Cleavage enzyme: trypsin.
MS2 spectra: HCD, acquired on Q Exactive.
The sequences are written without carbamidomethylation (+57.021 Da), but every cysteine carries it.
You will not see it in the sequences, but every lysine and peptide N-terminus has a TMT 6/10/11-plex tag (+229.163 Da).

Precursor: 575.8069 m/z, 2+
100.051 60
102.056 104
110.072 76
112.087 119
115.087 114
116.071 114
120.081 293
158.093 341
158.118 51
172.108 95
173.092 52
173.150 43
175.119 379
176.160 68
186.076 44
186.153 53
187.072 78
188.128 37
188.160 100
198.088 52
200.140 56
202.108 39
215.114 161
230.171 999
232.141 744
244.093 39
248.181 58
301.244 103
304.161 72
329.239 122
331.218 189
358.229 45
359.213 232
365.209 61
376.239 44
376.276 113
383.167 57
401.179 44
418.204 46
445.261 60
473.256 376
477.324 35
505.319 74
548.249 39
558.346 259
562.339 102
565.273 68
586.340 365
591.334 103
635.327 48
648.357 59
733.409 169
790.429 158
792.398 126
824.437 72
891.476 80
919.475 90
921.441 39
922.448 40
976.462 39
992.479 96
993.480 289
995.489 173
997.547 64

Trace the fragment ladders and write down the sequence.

Neutral mass 1149.599 Da (precursor m/z 575.8069, 2+).

y series, read from the C-terminus, beginning at water plus a proton (19.018):
y1 175.119: +156.101 = R
y2 232.141: +57.022 = G
y? 418.204: +186.063 = a mass that would fit W, or A + D, or E + G
y? 565.273: +147.069 = F
y? 792.398: +227.125 = a mass that would fit A + R, or L/I + N, or Q + V
From the last y ion to the whole peptide (MH+): 358.21 = E with the terminal +229.16

Reading from the N-terminal end, the b series starts at a proton (1.007):
b1 359.213: +358.206 = E with the terminal +229.16
b2 473.256: +114.043 = N
b3 586.340: +113.084 = L/I
b4 733.409: +147.069 = F
b5 790.429: +57.020 = G
b6 919.475: +129.046 = E
MH+ less water exceeds the last b ion by 213.12, corresponding to a mass that would fit G + R, or N + V

The spectrum matches ENIFGEGR, whose calculated mass is 1149.598 Da. Note that the steps do not separate L from I.

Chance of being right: 99%
Identified fragments: whole tag at 230.171, y2 at 232.141, y1 at 175.119, b2 at 473.256, b3 at 586.340, y1-NH3 at 158.093, imm F at 120.081, a3 at 558.346, b1 at 359.213, a1 at 331.218, b4 at 733.409, y2-NH3 at 215.114, b5 at 790.429, y7 at 792.398, imm R-NH3 at 112.087, imm E at 102.056, b6 at 919.475, a6 at 891.476, internal GE at 187.072, y5 at 565.273, a2 at 445.261, y4 at 418.204, y4-NH3 at 401.179, y5-NH3 at 548.249, internal GEG at 244.093